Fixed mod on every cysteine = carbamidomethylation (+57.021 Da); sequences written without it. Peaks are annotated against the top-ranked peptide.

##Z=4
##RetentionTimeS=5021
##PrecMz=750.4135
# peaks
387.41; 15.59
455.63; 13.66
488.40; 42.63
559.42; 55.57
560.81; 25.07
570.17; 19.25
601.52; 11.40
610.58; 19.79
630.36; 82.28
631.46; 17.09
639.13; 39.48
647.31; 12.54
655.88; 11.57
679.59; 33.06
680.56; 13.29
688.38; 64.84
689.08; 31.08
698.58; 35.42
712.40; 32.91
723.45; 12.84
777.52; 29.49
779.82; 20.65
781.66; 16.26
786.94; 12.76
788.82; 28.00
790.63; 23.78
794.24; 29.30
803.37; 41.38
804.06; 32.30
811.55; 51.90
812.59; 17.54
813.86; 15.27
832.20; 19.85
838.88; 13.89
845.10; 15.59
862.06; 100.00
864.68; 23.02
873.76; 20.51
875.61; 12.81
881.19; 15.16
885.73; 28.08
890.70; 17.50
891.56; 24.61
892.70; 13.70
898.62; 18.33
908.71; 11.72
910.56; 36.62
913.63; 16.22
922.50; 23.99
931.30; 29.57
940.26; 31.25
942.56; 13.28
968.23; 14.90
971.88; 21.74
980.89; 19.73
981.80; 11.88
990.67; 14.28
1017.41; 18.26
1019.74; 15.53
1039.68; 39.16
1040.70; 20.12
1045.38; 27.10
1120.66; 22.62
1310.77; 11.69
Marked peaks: 387.41: y3, 488.40: y4, 559.42: y5, 610.58: y11++, 630.36: y6, 631.46: y6 isotope, 639.13: y12++, 688.38: y13++, 777.52: y7, 788.82: y15++, 811.55: b7, 845.10: y16++, 862.06: b16++, 864.68: y17-H2O++, 873.76: y17++, 890.70: b17++, 891.56: y8, 892.70: y8 isotope, 910.56: b8, 931.30: y18++ or b18-H2O++, 940.26: b18++, 980.89: y19++, 990.67: b19++, 1019.74: y9, 1039.68: b9, 1040.70: b9 isotope, 1045.38: y20++, 1120.66: y10, 1310.77: b12
Leading candidate: IQVNDQIVEVDGISLVGVTQNFAATVLR
Confidence in the match: 0.99
Molecular formula: C132H220N36O43; Calculated monoisotopic mass: 2997.6135 Da; Precursor error: +3.8 ppm; Intensity explained: 57%; Neutral mass: 2997.625 Da; Order not fixed by the main ion series: I1-I7, V10-D11, S14-L15, V26-R28

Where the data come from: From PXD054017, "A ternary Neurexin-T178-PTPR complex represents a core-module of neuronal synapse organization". Species in the dataset: Mus musculus and Rattus norvegicus. Recorded for this sample: material: brain membrane fraction; treatment: affinity purification with anti-NRX1-3; method: Orbitrap Elite, CID top10. Proteolysis was carried out with trypsin. Note that fragmentation was by CID. MS2 resolution: low (0.5 m/z tolerance).